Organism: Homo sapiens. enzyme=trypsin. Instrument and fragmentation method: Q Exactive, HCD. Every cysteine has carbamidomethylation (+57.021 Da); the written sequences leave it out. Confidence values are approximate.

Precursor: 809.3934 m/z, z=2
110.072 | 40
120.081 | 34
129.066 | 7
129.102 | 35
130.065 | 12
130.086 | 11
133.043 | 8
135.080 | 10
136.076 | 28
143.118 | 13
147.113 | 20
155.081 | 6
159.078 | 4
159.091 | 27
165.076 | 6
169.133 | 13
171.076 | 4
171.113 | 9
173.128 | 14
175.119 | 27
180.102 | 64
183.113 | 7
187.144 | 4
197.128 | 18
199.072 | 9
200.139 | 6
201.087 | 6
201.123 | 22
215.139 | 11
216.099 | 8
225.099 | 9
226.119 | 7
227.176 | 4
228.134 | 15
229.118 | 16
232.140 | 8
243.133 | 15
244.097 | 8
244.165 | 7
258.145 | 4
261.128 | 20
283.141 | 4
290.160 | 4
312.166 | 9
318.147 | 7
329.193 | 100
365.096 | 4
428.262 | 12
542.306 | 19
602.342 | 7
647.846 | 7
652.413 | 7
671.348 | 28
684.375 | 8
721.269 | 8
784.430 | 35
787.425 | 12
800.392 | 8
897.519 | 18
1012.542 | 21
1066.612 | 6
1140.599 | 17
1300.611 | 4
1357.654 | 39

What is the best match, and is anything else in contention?
* LM(ox)GCQDILENVPGR, probability 0.99

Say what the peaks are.
133.043 is imm(C(cam)) | 175.119 is y(1) | 197.128 is b(2)-CH4SO | 232.140 is y(2) | 261.128 is b(2) | 312.166 is y(3)-NH3 | 318.147 is b(3) | 329.193 is y(3) | 365.096 is int M(ox)GC | 428.262 is y(4) | 542.306 is y(5) | 671.348 is y(6) | 721.269 is b(6) | 784.430 is y(7) | 800.392 is p-H2O++ | 897.519 is y(8) | 1012.542 is y(9) | 1140.599 is y(10) | 1357.654 is y(12)

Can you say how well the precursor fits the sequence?
With a calculated m/z of 809.3898, the error comes to +4.4 ppm.